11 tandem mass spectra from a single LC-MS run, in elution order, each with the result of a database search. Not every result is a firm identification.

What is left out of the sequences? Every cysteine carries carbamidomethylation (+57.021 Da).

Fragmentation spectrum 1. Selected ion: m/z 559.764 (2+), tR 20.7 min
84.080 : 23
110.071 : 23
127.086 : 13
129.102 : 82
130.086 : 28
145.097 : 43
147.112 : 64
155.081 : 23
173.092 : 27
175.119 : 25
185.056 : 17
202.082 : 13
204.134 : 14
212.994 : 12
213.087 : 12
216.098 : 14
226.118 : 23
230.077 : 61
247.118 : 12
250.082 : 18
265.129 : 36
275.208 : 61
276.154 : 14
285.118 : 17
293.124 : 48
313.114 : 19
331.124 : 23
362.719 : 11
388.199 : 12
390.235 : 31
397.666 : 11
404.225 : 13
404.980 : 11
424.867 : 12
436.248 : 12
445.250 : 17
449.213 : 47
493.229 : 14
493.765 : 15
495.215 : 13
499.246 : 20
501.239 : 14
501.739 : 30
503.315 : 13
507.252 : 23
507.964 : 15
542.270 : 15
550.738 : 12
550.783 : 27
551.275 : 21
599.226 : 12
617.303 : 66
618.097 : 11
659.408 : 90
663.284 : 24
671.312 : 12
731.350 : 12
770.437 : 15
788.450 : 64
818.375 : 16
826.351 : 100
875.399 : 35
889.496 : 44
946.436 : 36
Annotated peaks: 84.080 = imm K-NH3 | 129.102 = y1-H2O | 130.086 = y1-NH3 | 145.097 = a2 | 147.112 = y1 | 155.081 = b2-H2O | 173.092 = b2 | 204.134 = y2 | 216.098 = int(AGS) | 226.118 = b3-H2O | 388.199 = y3-H2O | 617.303 = y5 | 731.350 = y6 | 818.375 = y7 | 875.399 = y8 | 946.436 = y9
Proposed peptides:
#1 ATAGSNPNW(+15.99)GK | 70%
#2 ATAGSNP(+15.99)NWGK | 5%

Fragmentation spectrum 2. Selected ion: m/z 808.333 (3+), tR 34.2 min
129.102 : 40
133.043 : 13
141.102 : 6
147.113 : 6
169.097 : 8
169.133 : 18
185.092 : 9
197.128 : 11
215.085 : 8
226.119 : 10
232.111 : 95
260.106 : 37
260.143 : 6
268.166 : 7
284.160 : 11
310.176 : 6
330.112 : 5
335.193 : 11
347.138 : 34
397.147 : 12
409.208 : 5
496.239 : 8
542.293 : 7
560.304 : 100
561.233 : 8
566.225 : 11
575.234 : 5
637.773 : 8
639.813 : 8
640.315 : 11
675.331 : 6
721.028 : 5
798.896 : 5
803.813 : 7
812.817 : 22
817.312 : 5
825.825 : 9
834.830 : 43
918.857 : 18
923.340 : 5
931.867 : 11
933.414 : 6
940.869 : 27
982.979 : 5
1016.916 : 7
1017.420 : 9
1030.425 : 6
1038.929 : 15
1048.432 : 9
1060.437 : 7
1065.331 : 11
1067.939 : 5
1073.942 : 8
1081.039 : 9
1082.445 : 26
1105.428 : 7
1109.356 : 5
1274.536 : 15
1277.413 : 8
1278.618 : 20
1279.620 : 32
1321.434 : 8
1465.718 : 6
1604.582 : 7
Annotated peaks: 129.102 = y1-H2O | 133.043 = a1 | 147.113 = y1 | 169.133 = int(PV-CO) | 185.092 = int(SP) | 197.128 = int(PV) | 226.119 = int(PQ) | 232.111 = a2 | 260.106 = b2 | 284.160 = int(VSP) | 335.193 = y3 | 347.138 = b3 | 542.293 = y5-H2O | 560.304 = y5 | 637.773 = y11^2 | 640.315 = b6 | 675.331 = y6 | 931.867 = y17-H2O^2 | 933.414 = y8 | 940.869 = y17^2 | 1030.425 = y9-H2O | 1038.929 = y19^2 | 1073.942 = y20-NH3^2 | 1082.445 = y20^2 | 1274.536 = y11
Proposed peptides:
#1 CVSPVPDPSATPEDEEDPQSTK with a calcium ion in place of two protons (+37.947 Da); the site is not settled | 90%

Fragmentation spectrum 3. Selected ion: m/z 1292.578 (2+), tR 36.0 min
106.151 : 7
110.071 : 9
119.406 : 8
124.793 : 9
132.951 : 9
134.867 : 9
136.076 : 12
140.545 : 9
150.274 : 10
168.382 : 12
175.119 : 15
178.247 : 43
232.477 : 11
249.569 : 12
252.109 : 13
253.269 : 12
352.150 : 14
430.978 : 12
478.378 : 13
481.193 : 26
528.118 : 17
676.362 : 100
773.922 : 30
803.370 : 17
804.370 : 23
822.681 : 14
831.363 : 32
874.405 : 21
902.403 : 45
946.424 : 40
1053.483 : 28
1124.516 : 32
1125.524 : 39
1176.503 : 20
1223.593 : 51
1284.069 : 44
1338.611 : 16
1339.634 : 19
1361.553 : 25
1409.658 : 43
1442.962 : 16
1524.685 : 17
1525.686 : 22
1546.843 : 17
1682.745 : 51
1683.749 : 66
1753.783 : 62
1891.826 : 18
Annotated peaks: 110.071 = imm H | 136.076 = imm Y | 175.119 = y1 | 252.109 = int(NH) | 676.362 = y6 | 804.370 = y15-H2O^2 | 874.405 = a8 | 902.403 = b8 | 1053.483 = y9 | 1124.516 = y10 | 1125.524 = y10 13C | 1223.593 = y11 | 1284.069 = precursor-NH3^2 | 1338.611 = y12 | 1361.553 = b13 | 1409.658 = y13 | 1524.685 = y14 | 1525.686 = y14 13C | 1682.745 = y16 | 1683.749 = y16 13C
Proposed peptides:
#1 ASYEVNHTGTDADVAVM(+31.99)DGTELTR | 40%

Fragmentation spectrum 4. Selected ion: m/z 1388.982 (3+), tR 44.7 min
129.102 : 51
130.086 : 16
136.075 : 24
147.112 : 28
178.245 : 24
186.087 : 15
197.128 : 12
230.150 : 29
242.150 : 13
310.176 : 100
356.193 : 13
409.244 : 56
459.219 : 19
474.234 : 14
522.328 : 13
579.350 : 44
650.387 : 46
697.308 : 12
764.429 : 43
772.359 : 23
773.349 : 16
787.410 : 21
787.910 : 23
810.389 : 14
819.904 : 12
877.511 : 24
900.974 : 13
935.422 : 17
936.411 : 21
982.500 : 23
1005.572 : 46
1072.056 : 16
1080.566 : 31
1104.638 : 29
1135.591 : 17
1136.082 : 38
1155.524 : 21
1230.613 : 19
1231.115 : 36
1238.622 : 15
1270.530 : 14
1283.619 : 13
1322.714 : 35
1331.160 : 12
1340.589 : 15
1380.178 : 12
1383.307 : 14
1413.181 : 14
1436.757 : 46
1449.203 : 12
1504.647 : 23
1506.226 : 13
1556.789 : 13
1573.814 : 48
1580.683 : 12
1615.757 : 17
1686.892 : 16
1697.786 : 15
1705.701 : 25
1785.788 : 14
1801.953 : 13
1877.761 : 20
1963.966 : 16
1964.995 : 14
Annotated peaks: 129.102 = y1-H2O | 130.086 = y1-NH3 | 136.075 = imm Y | 147.112 = y1 | 186.087 = int(GQ) | 197.128 = int(PV) | 230.150 = b2 | 242.150 = int(QL) | 310.176 = y2 | 356.193 = int(QLN) | 409.244 = y3 | 459.219 = b4 | 474.234 = int(PVYN) | 522.328 = y4 | 579.350 = y5 | 650.387 = y6 | 764.429 = y7 | 772.359 = b8 | 787.410 = y14^2 | 787.910 = y14^2 13C | 877.511 = y8 | 900.974 = y16^2 | 935.422 = b9 | 982.500 = y17^2 | 1005.572 = y9 | 1072.056 = y19-NH3^2 | 1080.566 = y19^2 | 1104.638 = y10 | 1135.591 = y20-H2O^2 | 1136.082 = y20-NH3^2 | 1230.613 = y22^2 | 1231.115 = y22^2 13C | 1322.714 = y12 | 1340.589 = b13 | 1383.307 = precursor-NH3^3 | 1413.181 = y25^2 | 1436.757 = y13 | 1556.789 = y14-NH3 | 1573.814 = y14 | 1580.683 = b29^2 | 1615.757 = y29^2 | 1686.892 = y15 | 1705.701 = b16 | 1877.761 = b18
Proposed peptides:
#1 TKNDGAGQYGYNAYSN(+0.98)GDQPVYNIHNSMVQLNAGIVYK | 75%
#2 TKNDGAGQYGYN(+0.98)AYSNGDQPVYNIHNSMVQLNAGIVYK | 20%

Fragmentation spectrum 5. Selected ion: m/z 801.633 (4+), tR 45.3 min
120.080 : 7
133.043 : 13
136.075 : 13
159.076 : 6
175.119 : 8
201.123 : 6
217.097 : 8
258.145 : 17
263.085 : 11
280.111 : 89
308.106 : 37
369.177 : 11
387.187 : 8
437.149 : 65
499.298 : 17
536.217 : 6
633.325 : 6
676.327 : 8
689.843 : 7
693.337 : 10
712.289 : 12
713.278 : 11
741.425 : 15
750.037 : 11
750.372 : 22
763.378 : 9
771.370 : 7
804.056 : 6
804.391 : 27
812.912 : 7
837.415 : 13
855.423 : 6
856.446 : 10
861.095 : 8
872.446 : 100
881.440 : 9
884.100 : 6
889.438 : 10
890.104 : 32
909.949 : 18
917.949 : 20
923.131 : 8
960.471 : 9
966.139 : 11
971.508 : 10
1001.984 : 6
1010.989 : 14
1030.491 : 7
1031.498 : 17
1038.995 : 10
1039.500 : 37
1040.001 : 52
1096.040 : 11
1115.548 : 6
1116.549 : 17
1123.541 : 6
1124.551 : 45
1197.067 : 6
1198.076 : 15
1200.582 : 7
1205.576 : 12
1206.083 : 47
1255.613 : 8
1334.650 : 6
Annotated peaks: 120.080 = imm F | 133.043 = a1 | 136.075 = imm Y | 159.076 = int(SA) | 175.119 = y1 | 258.145 = int(VSA) | 280.111 = a2 | 308.106 = b2 | 387.187 = int(EVSA) | 437.149 = b3 | 499.298 = y4 | 536.217 = b4 | 689.843 = y11^2 | 693.337 = y17^3 | 741.425 = y6 | 750.037 = y19^3 | 750.372 = y19^3 13C | 763.378 = y12^2 | 804.391 = y20^3 | 812.912 = y13^2 | 837.415 = y21^3 | 856.446 = y7 | 861.095 = y22^3 | 881.440 = y14^2 | 890.104 = y23^3 | 909.949 = y15^2 | 923.131 = y24^3 | 966.139 = y25^3 | 1001.984 = y16-H2O^2 | 1010.989 = y16^2 | 1030.491 = y17-H2O^2 | 1039.500 = y17^2 | 1040.001 = y17^2 13C | 1096.040 = y18^2 | 1115.548 = y19-H2O^2 | 1124.551 = y19^2 | 1206.083 = y20^2 | 1255.613 = y21^2 | 1334.650 = y23^2
Proposed peptides:
#1 CFEVSAVYGLGW(+15.99)GHVFNHRDDLEPINR | 60%
#2 CFEVSAVYGLGWGH(+15.99)VFNHRDDLEPINR | 15%

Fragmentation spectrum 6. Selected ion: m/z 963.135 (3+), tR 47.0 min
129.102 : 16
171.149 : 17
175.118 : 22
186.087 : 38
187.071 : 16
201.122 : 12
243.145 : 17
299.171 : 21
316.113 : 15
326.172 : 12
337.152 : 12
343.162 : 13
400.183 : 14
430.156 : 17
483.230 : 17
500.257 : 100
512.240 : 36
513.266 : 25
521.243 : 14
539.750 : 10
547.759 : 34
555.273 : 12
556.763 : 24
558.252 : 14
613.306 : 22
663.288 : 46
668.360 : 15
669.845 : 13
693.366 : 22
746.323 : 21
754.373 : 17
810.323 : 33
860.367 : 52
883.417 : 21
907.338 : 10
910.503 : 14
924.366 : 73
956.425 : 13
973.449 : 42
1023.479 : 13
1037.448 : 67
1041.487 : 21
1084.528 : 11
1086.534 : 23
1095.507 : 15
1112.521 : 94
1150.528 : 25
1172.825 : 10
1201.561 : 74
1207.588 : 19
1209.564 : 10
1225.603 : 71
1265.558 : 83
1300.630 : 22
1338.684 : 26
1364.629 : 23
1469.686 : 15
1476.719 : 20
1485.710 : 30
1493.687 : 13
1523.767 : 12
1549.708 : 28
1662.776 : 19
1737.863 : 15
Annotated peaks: 175.118 = y1 | 186.087 = int(GQ) | 187.071 = b2 | 243.145 = int(NK) | 299.171 = int(LGQ) | 316.113 = b3 | 326.172 = int(PVE) | 343.162 = int(QVD) | 400.183 = int(GQVD) | 430.156 = b4 | 483.230 = y4-NH3 | 500.257 = y4 | 512.240 = b10-H2O^2 | 521.243 = b10^2 | 547.759 = b11-H2O^2 | 555.273 = int(PVEGTA) | 556.763 = b11^2 | 558.252 = b5 | 613.306 = b12^2 | 663.288 = y5 | 669.845 = b13^2 | 746.323 = y6-CH4SO | 754.373 = b7 | 810.323 = y6 | 860.367 = y7-CH4SO | 883.417 = b8 | 907.338 = y7-NH3 | 924.366 = y7 | 973.449 = y8-CH4SO | 1023.479 = b10-H2O | 1037.448 = y8 | 1041.487 = b10 | 1084.528 = a11 | 1086.534 = y9-CH4SO | 1112.521 = b11 | 1150.528 = y9 | 1201.561 = y10-CH4SO | 1207.588 = b12-H2O | 1225.603 = b12 | 1265.558 = y10 | 1300.630 = y11-CH4SO | 1338.684 = b13 | 1364.629 = y11 | 1485.710 = y13-CH4SO | 1523.767 = b15 | 1549.708 = y13 | 1737.863 = b17
Proposed peptides:
#1 DAENKPVEGTAILGQVDILNM(+15.99)M(+31.99)PNNR | 90%
PTMs: oxidation on M21 and dioxidation on M22; Calculated monoisotopic mass: 2886.3852 Da

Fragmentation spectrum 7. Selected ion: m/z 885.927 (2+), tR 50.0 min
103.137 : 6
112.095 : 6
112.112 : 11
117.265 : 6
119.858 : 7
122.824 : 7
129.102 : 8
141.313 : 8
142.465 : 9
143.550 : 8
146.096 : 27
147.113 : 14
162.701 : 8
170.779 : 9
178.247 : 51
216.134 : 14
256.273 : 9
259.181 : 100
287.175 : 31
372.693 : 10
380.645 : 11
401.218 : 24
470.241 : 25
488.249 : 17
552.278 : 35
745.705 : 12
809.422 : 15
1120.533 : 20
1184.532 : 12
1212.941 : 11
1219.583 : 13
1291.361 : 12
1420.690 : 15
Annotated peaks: 112.112 = a1 | 129.102 = y1-H2O | 147.113 = y1 | 216.134 = y2-H2O | 259.181 = a2 | 287.175 = b2 | 401.218 = b3 | 470.241 = b4-H2O | 488.249 = b4 | 552.278 = y5 | 809.422 = y8 | 1120.533 = y11-CH4SO | 1184.532 = y11 | 1219.583 = b11
Proposed peptides:
#1 (+26.02)-LFNSVM(+15.99)NNSGLGNFSK | 40%

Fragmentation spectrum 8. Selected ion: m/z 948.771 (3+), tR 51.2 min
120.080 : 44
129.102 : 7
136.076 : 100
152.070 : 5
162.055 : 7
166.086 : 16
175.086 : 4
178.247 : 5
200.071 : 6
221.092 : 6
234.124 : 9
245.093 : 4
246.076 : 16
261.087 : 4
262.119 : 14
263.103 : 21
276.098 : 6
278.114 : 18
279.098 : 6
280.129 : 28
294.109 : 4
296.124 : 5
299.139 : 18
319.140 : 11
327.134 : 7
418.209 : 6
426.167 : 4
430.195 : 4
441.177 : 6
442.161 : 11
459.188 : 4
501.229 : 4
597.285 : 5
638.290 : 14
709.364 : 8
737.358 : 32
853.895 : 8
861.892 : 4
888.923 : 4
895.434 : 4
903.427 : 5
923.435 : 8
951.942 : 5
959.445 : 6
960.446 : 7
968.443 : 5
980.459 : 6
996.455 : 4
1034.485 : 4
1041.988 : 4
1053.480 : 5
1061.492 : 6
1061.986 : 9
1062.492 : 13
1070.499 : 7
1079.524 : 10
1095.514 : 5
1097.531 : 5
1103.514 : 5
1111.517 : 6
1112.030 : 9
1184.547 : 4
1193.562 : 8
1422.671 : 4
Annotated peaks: none made
Proposed peptides: no reliable match

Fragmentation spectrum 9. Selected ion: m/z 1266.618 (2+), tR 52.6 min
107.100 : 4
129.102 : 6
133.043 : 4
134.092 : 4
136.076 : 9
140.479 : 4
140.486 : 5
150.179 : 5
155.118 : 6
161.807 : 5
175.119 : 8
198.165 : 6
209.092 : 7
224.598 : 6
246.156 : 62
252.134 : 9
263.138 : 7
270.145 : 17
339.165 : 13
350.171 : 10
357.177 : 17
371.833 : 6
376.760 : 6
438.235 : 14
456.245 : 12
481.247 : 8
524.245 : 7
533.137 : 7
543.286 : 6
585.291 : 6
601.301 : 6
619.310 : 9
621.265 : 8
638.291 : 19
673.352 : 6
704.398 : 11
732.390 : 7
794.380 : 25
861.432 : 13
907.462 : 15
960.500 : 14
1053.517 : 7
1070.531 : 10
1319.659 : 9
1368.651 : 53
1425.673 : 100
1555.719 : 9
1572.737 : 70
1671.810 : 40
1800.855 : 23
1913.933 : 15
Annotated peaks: 136.076 = imm Y | 175.119 = y1 | 246.156 = y2 | 252.134 = b2-H2O | 263.138 = int(VY) | 270.145 = b2 | 339.165 = b3-H2O | 350.171 = int(SVY) | 357.177 = b3 | 438.235 = b4-H2O | 456.245 = b4 | 524.245 = y4 | 601.301 = b5-H2O | 619.310 = b5 | 621.265 = y5-NH3 | 638.291 = y5 | 704.398 = a6 | 732.390 = b6 | 794.380 = y7 | 861.432 = b7 | 907.462 = y8 | 960.500 = b8 | 1070.531 = y9 | 1368.651 = y12 | 1425.673 = y13 | 1555.719 = y14-NH3 | 1572.737 = y14 | 1671.810 = y15 | 1800.855 = y16 | 1913.933 = y17
Proposed peptides:
#1 (+26.02)-DKSVYLEVFGPSNYIGVNYDAR | 75%

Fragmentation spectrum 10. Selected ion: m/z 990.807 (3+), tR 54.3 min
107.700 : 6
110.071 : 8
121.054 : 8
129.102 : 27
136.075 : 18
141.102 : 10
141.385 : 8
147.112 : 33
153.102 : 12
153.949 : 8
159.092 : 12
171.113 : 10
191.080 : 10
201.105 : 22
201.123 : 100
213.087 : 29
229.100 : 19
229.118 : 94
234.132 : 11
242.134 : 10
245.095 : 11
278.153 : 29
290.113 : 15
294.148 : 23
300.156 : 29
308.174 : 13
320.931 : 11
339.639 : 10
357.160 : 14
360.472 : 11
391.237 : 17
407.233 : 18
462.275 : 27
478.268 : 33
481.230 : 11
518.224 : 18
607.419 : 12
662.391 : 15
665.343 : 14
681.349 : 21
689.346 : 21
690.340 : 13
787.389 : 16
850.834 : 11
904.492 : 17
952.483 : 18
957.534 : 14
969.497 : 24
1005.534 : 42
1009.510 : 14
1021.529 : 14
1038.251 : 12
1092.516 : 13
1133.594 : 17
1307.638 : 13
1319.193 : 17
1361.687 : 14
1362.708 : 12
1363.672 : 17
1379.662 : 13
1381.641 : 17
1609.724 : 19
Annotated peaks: 110.071 = imm H | 129.102 = y1-H2O | 147.112 = y1 | 159.092 = imm W | 201.105 = int(PM-CO) | 201.123 = a2 | 213.087 = int(PD) | 229.100 = int(PM) | 229.118 = b2 | 245.095 = int(PM(+15.99)) | 278.153 = y2 | 290.113 = int(AW(+31.99)) | 300.156 = b3 | 308.174 = int(LHG) | 357.160 = int(PMQ) | 391.237 = y3 | 462.275 = y4 | 518.224 = b4 | 662.391 = y6 | 681.349 = y12^2 | 787.389 = y14^2 | 904.492 = y8 | 952.483 = b8 | 1005.534 = y9 | 1009.510 = b9 | 1133.594 = y10 | 1361.687 = y12 | 1609.724 = b15
Proposed peptides:
#1 DLAW(+31.99)IALHGPM(+15.99)GSPDPMQTNQSIAIMK | 85%
PTMs: dioxidation on W4 and oxidation on M11; Calculated monoisotopic mass: 2969.4085 Da

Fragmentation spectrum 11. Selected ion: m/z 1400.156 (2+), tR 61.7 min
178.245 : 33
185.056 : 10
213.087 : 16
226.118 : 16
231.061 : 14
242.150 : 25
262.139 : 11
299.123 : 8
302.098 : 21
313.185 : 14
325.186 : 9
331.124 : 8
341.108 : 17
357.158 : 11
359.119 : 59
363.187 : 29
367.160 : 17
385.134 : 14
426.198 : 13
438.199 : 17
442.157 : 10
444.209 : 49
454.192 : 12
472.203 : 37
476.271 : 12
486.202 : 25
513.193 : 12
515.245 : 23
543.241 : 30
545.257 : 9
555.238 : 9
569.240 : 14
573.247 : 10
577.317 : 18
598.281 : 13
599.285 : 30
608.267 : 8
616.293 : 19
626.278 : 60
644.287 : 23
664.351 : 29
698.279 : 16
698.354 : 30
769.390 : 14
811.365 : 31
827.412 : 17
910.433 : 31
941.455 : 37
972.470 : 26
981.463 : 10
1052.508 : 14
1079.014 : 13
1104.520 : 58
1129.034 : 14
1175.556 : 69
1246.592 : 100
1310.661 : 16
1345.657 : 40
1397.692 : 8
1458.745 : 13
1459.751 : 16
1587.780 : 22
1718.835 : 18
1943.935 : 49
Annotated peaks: 213.087 = int(PD) | 226.118 = int(PGA) | 231.061 = b2 | 242.150 = int(AGI) | 262.139 = y2 | 302.098 = b3 | 313.185 = int(AGIA) | 331.124 = a4 | 341.108 = b4-H2O | 357.158 = int(PGAM) | 359.119 = b4 | 363.187 = y3 | 367.160 = int(PDPG) | 438.199 = int(PDPGA) | 444.209 = a5 | 454.192 = b5-H2O | 472.203 = b5 | 476.271 = y4 | 486.202 = int(PGAME) | 515.245 = a6 | 543.241 = b6 | 569.240 = int(PDPGAM) | 577.317 = y5 | 599.285 = int(PGAMEL) | 616.293 = a7 | 626.278 = b7-H2O | 644.287 = b7 | 664.351 = y6 | 827.412 = y7 | 941.455 = y8 | 972.470 = y18^2 | 1104.520 = y9 | 1129.034 = y21^2 | 1175.556 = y10 | 1246.592 = y11 | 1345.657 = y12 | 1458.745 = y13 | 1459.751 = y13 13C | 1587.780 = y14 | 1718.835 = y15 | 1943.935 = y18
Proposed peptides:
#1 N(+0.98)DAGIATPDPGAMELVAAYNYSTLTDK | 98%
PTMs: deamidation on N1; Calculated monoisotopic mass: 2798.2957 Da

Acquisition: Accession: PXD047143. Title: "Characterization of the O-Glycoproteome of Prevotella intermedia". The sample was sourced from Prevotella intermedia ATCC 25611 = DSM 20706. Sample details: strain: ATCC 25611. Enzyme used for proteolysis: trypsin. Source instrument: Orbitrap Fusion Lumos.